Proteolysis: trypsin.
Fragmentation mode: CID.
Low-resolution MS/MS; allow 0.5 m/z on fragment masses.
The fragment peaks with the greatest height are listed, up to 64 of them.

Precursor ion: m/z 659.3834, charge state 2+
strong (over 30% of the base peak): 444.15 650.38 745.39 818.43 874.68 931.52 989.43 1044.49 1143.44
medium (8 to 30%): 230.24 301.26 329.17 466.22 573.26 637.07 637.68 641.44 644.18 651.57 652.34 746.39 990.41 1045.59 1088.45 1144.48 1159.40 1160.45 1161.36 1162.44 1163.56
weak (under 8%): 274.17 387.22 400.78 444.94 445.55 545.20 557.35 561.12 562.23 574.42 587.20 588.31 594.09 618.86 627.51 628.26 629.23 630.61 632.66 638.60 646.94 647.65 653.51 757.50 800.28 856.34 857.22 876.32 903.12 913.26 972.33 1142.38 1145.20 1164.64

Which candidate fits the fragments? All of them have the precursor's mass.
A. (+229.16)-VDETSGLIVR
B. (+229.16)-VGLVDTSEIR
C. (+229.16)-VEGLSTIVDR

A - (+229.16)-VDETSGLIVR.

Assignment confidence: 99%
Ion assignments:
  274.17 y2
  301.26 a1
  329.17 b1
  387.22 y3
  444.15 b2
  545.20 a3
  557.35 y5
  573.26 b3
  574.42 b3 isotope
  644.18 y6
  650.38 parent-H2O++
  745.39 y7
  746.39 y7 isotope
  800.28 b6-H2O
  818.43 b6
  856.34 y8-H2O
  874.68 y8
  931.52 b7
  972.33 y9-NH3
  989.43 y9
  990.41 y9 isotope
  1044.49 b8
  1045.59 b8 isotope
  1143.44 b9
  1144.48 b9 isotope